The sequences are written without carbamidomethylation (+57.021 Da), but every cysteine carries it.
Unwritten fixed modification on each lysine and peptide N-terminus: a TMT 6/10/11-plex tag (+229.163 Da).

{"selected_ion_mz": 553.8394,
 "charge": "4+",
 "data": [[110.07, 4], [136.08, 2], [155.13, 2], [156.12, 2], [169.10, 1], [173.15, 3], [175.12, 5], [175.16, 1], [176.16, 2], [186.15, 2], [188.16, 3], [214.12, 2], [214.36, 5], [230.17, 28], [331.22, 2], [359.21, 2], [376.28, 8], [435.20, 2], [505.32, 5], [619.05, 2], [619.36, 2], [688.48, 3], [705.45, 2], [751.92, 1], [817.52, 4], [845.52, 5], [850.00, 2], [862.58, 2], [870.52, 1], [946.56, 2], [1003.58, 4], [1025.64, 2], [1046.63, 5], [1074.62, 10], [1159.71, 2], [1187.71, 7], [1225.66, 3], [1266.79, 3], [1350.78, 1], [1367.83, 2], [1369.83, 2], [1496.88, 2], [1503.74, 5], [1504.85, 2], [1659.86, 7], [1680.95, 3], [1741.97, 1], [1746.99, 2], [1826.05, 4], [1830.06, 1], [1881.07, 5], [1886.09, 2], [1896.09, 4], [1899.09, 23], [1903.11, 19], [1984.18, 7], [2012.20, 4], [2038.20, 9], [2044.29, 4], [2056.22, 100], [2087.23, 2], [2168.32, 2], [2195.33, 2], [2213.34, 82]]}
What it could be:
1) EKETGALYKEK 90%
Modified residues: only the fixed ones; Molecular formula: C89[13C]16H174N18[15N]4O28; Precursor error: -0.1 ppm; Explained intensity: 23%; Bond coverage: 10 of 10; Source protein: UDP-glucose:glycoprotein glucosyltransferase 1 (UGGT1, Q9NYU2); Location: 1530-1540; Measured neutral mass: 2211.328 Da
Labelled peaks: 230.17 (whole tag) | 1074.62 (b6) | 376.28 (y1) | 1187.71 (b7) | 1046.63 (a6) | 505.32 (y2) | 845.52 (b3) | 817.52 (a3) | 1003.58 (b5) | 1266.79 (y7) | 688.48 (a2) | 1367.83 (y8) | 1159.71 (a7) | 359.21 (b1) | 136.08 (imm Y) | 862.58 (y3) | 331.22 (a1) | 1496.88 (y9) | 1025.64 (y4) | 946.56 (b4) | 1350.78 (b8)

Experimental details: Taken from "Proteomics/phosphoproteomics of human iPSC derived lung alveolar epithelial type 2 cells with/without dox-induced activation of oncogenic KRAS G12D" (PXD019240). Sample species: Homo sapiens. The sample: strain: iPSC line with NKX2-1 GFP and SFTPC tdTomato reporters; material: iPSC-derived alveolar epithelial type 2 cells; genotype: doxycycline-inducible KRAS G12D in AAVS1; extract: whole proteome; tmt mix: doxycycline vs vehicle. The sample was digested using trypsin. Spectra were acquired on Q Exactive HF-X. Fragments with a clear isotope pattern were recalculated as singly charged ions.